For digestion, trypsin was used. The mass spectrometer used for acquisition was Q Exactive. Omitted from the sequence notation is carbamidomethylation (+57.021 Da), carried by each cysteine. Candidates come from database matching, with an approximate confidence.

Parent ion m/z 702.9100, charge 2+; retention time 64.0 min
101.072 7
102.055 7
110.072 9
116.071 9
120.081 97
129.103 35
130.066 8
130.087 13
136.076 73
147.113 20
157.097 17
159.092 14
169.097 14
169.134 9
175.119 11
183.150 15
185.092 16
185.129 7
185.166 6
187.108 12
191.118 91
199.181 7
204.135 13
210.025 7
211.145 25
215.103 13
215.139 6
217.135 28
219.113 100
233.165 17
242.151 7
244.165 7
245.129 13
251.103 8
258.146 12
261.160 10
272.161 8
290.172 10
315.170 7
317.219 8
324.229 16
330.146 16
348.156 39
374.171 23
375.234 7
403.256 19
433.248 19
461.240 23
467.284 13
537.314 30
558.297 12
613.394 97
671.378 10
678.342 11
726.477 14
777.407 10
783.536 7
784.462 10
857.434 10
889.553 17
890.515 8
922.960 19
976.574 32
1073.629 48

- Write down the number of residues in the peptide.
  12 residues.

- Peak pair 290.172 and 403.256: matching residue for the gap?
  The two peaks differ by 113.084; this matches leucine or isoleucine (L/I), residue mass 113.084.

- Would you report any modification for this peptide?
  Yes. Present: methylation on E11.

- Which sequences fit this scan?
  AFLPSYIPIIE(+14.02)K
Posterior probability: 90%

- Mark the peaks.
  147.113: y1 +K, 290.172: y2 +E(+14.02), 403.256: y3 +I, 613.394: y5 +PI, 726.477: y6 +I, 976.574: y8 +SY, 1073.629: y9 +P, 537.314: y9^2, 219.113: b2 +AF, 129.103: y1-H2O, 130.087: y1-NH3, 272.161: y2-H2O, 191.118: a2, 157.097: internal-PS-CO, 183.150: internal-LP-CO, 185.092: internal-PS, 211.145: internal-LP, 233.165: internal-FL-CO, 251.103: internal-SY, 261.160: internal-FL, 324.229: internal-IPI, 330.146: internal-PSY-H2O, 348.156: internal-PSY, 461.240: internal-LPSY, 467.284: internal-PIIE(+14.02), 558.297: internal-PSYIP, 671.378: internal-PSYIPI, 120.081: immonium F, 136.076: immonium Y

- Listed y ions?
  y1, y2, y3, y5, y6, y8 and y9.

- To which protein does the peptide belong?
  coproporphyrinogen oxidase (MDCFG202_LOCUS117588, A0A8H3JSV0, Gibberella zeae), residues 315 to 326 (not unique: other genes encoding it, 1).

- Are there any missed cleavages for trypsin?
  Zero missed sites.

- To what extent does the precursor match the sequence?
  Calculation gives m/z 702.9105, hence an error of -0.7 ppm.